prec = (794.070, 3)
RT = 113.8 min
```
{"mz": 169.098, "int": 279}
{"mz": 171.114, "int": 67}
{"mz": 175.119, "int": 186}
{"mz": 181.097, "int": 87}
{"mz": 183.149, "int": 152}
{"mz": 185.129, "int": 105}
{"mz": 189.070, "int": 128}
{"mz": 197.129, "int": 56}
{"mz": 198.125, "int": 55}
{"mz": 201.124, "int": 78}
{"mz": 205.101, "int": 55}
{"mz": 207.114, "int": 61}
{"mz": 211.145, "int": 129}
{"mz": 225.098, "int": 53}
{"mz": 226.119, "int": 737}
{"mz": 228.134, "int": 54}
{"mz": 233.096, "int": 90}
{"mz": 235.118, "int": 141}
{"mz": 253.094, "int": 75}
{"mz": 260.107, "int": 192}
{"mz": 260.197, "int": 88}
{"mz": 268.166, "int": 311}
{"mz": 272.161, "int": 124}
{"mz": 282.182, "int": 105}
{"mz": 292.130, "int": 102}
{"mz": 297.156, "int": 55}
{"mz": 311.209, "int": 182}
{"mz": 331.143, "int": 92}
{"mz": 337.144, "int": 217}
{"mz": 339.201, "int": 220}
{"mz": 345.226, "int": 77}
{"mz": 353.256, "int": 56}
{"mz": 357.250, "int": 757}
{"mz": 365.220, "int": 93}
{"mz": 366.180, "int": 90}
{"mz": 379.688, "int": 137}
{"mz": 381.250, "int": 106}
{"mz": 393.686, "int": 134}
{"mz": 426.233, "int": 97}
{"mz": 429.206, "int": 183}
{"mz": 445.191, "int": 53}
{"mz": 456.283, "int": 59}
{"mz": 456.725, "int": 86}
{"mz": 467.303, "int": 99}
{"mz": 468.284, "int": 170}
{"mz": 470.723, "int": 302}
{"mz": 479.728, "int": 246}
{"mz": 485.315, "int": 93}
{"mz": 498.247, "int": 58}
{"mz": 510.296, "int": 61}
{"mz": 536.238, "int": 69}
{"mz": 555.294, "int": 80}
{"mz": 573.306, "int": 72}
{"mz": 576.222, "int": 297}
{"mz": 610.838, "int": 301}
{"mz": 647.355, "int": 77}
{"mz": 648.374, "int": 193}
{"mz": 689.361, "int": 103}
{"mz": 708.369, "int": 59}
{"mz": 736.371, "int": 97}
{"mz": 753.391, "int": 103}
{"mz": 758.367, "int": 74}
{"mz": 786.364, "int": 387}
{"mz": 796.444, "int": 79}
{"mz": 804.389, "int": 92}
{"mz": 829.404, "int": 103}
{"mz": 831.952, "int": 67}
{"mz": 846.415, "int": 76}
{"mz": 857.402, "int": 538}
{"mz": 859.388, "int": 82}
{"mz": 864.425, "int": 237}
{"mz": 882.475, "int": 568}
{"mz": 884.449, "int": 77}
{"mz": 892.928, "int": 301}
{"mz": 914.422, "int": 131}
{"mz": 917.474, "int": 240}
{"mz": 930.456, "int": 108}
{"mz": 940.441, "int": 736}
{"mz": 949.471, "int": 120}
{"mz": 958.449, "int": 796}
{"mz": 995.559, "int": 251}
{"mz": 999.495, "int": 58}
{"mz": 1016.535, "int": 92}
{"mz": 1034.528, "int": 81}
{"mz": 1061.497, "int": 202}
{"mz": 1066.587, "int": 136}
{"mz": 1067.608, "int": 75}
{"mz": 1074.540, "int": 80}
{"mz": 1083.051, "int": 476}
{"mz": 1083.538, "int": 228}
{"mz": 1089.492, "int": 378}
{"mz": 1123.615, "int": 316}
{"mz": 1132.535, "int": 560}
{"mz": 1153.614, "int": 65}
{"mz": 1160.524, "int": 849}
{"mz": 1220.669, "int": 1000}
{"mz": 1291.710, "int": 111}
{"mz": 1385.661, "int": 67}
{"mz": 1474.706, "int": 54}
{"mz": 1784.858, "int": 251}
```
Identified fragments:
260.197 → y2 +LK
357.250 → y3 +P
648.374 → y5 +YQ
882.475 → y7 +SF
995.559 → y8 +L
1066.587 → y9 +A
1123.615 → y10 +G
1220.669 → y11 +P
610.838 → y11(2+)
1291.710 → y12 +A
445.191 → b3 +(+26.02)-M(+15.99)RD
576.222 → b4 +M
337.144 → b5(2+) +P
786.364 → b6 +I
393.686 → b6(2+)
857.402 → b7 +A
429.206 → b7(2+)
958.449 → b8 +T
479.728 → b8(2+)
1089.492 → b9 +M
1160.524 → b10 +A
468.284 → y4-NH3
753.391 → y14-H2O(2+)
940.441 → b8-H2O
470.723 → b8-H2O(2+)
758.367 → a6
829.404 → a7
930.456 → a8
1061.497 → a9
1132.535 → a10
169.098 → internal AP
183.149 → internal PI-CO
185.129 → internal IA
198.125 → internal QP-CO
201.124 → internal LS
205.101 → internal TM-CO
211.145 → internal PI
226.119 → internal QP
233.096 → internal TM
272.161 → internal ALS
282.182 → internal PIA
292.130 → internal YQ
297.156 → internal APGA
339.201 → internal QPL
426.233 → internal PGALS
573.306 → internal PGALSF
Proposed peptide: (+26.02)-M(+15.99)RDMPIATMAPGALSFYQPLK
How sure: weak, 50%
Lower-ranked matches: (+26.02)-MRDM(+15.99)PIATMAPGALSFYQPLK (very weak, 35%)
The peaks do not settle the modification site.
Measured neutral mass: 2379.188 Da

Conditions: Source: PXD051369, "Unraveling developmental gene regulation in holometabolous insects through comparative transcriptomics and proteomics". organism=Bombyx mori. Recorded for this sample: material: whole animal; time: egg, freshly laid (white); stage: egg. Digestion protease: trypsin. Spectra from Orbitrap Exploris 480, fragmentation method HCD.